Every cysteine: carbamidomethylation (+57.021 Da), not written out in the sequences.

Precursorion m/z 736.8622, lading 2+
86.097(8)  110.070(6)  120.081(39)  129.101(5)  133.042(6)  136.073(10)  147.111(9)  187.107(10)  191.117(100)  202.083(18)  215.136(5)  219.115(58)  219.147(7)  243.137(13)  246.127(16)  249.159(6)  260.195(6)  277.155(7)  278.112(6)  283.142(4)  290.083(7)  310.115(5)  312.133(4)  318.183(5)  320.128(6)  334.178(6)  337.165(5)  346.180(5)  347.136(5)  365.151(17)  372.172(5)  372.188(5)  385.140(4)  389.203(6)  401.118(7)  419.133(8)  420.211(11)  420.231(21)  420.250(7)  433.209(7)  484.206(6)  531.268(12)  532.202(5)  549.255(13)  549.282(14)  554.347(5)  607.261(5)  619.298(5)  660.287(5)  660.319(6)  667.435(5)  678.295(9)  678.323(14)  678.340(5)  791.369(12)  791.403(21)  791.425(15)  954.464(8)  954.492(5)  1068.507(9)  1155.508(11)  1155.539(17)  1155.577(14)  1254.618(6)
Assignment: AFVSNYLEECIK (99%)
Modified residues: only the fixed ones
Molecular formula: C66H101N15O21S
Calculated mass: 1471.7017 Da
Intensity explained: 67%
Backbone bonds with an ion: 10 of 11
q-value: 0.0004
Fragment assignments:
- 191.12: a(2)
- 219.12: b(2)
- 120.08: immonium F
- 420.23: y(3)
- 791.40: y(6)
- 202.08: internal SN
- 1155.54: y(9)
- 365.15: internal SNY
- 678.32: y(5)
- 549.28: y(4)
- 243.14: internal LE
- 531.27: y(4)-18
- 187.11: internal VS
- 136.07: immonium Y
- 1068.51: y(8)
- 147.11: y(1)
- 954.46: y(7)
- 86.10: immonium L/I
- 290.08: internal EC
- 277.16: internal YL
- 249.16: internal YL-28
- 1254.62: y(10)
- 334.18: internal FVS
- 260.20: y(2)
- 133.04: immonium C(cam)
- 278.11: internal NY
- 318.18: b(3)
- 215.14: internal LE-28
- 372.17: internal LEE
- 347.14: internal SNY-18
- 619.30: y(10)-17^2
- 129.10: y(1)-18

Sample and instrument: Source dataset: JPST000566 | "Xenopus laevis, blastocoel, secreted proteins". Sample from Xenopus laevis. NanoLC-MS/MS with miniaturized spray columns on Orbitrap Fusion Lumos, TripleTOF 5600 or Q Exactive. Digestion protease: trypsin.